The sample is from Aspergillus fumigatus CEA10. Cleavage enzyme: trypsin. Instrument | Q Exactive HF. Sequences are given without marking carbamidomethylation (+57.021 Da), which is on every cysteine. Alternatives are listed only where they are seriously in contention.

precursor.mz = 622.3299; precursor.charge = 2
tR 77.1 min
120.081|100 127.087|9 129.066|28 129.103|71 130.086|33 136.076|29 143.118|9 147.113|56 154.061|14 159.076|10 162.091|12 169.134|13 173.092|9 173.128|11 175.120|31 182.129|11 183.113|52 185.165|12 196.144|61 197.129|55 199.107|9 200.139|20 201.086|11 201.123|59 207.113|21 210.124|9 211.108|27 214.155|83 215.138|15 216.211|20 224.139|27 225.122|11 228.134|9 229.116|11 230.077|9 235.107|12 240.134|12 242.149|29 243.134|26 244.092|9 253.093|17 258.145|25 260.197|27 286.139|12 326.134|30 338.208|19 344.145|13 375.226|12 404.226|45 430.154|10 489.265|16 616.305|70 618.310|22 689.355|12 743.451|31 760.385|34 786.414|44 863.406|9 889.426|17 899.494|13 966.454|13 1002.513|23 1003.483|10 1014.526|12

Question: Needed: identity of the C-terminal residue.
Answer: Lysine [K].

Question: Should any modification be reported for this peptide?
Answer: Nope.

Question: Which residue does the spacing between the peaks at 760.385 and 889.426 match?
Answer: Here the gap is 129.041, a match for glutamate (E) with its residue mass of 129.043.

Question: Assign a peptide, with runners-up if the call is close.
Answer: QILEAAENDLK
Est. probability: 0.99
Also possible: none found

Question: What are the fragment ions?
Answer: 129.103 is y1-H2O; 130.086 is y1-NH3; 147.113 is y1; 214.155 is a2; 224.139 is b2-H2O; 225.122 is b2-NH3; 242.149 is b2; 260.197 is y2; 338.208 is b3-NH3; 375.226 is y3; 430.154 is int. AEND; 489.265 is y4; 618.310 is y5; 760.385 is y7; 889.426 is y8; 966.454 is b9-H2O; 1002.513 is y9